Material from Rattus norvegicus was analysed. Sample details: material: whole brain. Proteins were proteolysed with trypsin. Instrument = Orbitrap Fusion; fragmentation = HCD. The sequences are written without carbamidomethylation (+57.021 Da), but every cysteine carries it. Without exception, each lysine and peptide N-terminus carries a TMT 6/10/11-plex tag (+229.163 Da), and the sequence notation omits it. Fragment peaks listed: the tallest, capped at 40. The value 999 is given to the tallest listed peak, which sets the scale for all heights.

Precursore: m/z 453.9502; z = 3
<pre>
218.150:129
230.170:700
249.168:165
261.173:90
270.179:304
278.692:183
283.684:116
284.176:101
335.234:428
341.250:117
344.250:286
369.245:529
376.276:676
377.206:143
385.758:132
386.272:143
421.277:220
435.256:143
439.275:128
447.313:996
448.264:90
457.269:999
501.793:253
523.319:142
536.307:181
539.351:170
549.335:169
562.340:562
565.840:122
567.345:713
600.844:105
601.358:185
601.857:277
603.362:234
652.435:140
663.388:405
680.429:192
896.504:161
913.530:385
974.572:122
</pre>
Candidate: RPTLTDAK, almost certain, 99%
Modifications: only the fixed ones
Precursor mass error: +0.0 ppm
Share of listed intensity explained: 56%
Bonds covered: 5 of 7
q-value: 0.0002
Neutral mass: 1358.829 Da
Residues the ladder does not order: P2-L4
What each peak is:
<pre>
218.150:129 (?)
230.170:700 (tag ion)
249.168:165 (?)
261.173:90 (?)
270.179:304 (?)
278.692:183 (?)
283.684:116 (b3-18^2)
284.176:101 (b3-17^2)
335.234:428 (?)
341.250:117 (?)
344.250:286 (?)
369.245:529 (?)
376.276:676 (y1)
377.206:143 (?)
385.758:132 (?)
386.272:143 (b1)
421.277:220 (?)
435.256:143 (?)
439.275:128 (?)
447.313:996 (y2)
448.264:90 (b6-18^2)
457.269:999 (b6^2)
501.793:253 (?)
523.319:142 (?)
536.307:181 (?)
539.351:170 (?)
549.335:169 (?)
562.340:562 (y3)
565.840:122 (?)
567.345:713 (b3-17)
600.844:105 (?)
601.358:185 (?)
601.857:277 (?)
603.362:234 (?)
652.435:140 (?)
663.388:405 (y4)
680.429:192 (b4-17)
896.504:161 (b6-17)
913.530:385 (b6)
974.572:122 (y7)
</pre>